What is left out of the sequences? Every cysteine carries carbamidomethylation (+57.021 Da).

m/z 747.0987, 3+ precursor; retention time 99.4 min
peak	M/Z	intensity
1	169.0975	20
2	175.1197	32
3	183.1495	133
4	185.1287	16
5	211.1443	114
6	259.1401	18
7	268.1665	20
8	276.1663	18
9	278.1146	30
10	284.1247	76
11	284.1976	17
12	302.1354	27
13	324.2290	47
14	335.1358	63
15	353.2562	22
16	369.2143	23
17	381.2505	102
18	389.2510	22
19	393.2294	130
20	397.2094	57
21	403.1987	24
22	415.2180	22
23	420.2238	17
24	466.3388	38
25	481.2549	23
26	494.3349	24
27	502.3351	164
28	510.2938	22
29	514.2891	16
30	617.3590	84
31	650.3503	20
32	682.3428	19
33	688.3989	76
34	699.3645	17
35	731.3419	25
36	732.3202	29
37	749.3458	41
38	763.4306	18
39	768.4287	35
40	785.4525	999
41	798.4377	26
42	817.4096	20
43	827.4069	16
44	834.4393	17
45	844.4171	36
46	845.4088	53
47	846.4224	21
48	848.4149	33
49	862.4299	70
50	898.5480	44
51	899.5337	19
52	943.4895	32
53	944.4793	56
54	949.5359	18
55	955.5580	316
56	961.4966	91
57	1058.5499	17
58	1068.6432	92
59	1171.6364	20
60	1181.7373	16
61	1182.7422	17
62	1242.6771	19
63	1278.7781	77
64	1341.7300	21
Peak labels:
m/z 169.10: internal PA
m/z 175.12: y1
m/z 183.15: internal PL-CO
m/z 185.13: internal AL
m/z 211.14: internal PL
m/z 259.14: y2-NH3
m/z 268.17: internal GIP
m/z 276.17: y2
m/z 278.11: b2
m/z 284.12: internal PAD
m/z 284.20: internal ALV
m/z 302.14: internal TEA
m/z 324.23: internal PLL
m/z 335.14: b3
m/z 381.25: internal ALVP
m/z 389.25: y3
m/z 393.23: y7++
m/z 397.21: internal IPAD
m/z 415.22: internal ITEA
m/z 494.33: internal PLLGI
m/z 502.34: y4
m/z 510.29: internal PADLI
m/z 617.36: y5
m/z 688.40: y6
m/z 731.34: b7-H2O
m/z 732.32: b7-NH3
m/z 749.35: b7
m/z 768.43: y7-NH3
m/z 785.45: y7
m/z 834.44: a8
m/z 844.42: b8-H2O
m/z 845.41: b8-NH3
m/z 862.43: b8
m/z 943.49: b9-H2O
m/z 944.48: b9-NH3
m/z 955.56: y9
m/z 961.50: b9
m/z 1058.55: b10
m/z 1068.64: y10
m/z 1171.64: b11
m/z 1181.74: y11
m/z 1182.74: y11 iso1
m/z 1278.78: y12
m/z 1341.73: b13
Likeliest peptide: YNGITEALVPLLGIPADLITR (0.99)
PTMs: none
Elemental formula: C103H171N25O30
Share of listed intensity explained: 88%
Cleavages seen: 16 of 20
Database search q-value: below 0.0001
Observed mass: 2238.274 Da
Order not fixed by the main ion series: Y1-N2, I4-A7

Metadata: The digestion used trypsin. The fragmentation method was HCD.